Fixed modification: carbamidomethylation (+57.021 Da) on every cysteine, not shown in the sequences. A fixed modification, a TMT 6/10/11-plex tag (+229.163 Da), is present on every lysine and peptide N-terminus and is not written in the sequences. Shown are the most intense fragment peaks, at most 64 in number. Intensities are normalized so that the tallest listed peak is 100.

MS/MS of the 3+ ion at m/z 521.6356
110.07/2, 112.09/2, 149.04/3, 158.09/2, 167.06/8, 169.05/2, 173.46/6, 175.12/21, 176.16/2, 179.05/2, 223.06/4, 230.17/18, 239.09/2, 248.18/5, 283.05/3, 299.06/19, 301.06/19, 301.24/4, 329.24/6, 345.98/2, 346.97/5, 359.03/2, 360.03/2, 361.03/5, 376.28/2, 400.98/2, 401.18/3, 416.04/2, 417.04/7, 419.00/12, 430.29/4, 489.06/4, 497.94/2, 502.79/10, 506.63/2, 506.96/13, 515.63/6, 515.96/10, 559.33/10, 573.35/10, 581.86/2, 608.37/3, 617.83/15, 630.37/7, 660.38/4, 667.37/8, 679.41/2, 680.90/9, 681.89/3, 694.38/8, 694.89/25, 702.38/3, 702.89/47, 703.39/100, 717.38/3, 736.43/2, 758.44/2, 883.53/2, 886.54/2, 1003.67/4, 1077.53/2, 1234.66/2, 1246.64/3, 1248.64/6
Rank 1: VTETQKNER
Reliability: 99%
Precursor error: +1.3 ppm; Share of listed intensity explained: 32%; Cleavages seen: 7 of 8; Protein match: Radixin (RDX, P35241); Taxon: Homo sapiens
Fragment matches: y1 at 175.12 | y6++ at 502.79 | y8 at 1234.66 | y8++ at 617.83 | b1 at 329.24 | b2 at 430.29 | b3 at 559.33 | b4 at 660.38 | b6++ at 573.35 | b7++ at 630.37 | b8++ at 694.89 | y1-NH3 at 158.09 | y3-NH3 at 401.18 | y4-NH3 at 758.44 | a1 at 301.24 | precursor-H2O+++ at 515.63 | precursor-NH3+++ at 515.96 | imm(R-NH3) at 112.09 | intact tag at 230.17

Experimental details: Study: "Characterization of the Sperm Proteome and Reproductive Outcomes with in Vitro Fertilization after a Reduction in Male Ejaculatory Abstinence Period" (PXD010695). Organism of origin: Homo sapiens. Recorded for this sample: material: sperm from semen; clinical group: normal. The sample was digested using trypsin. Mass spectrometer: Orbitrap Fusion. Fragmentation method: HCD.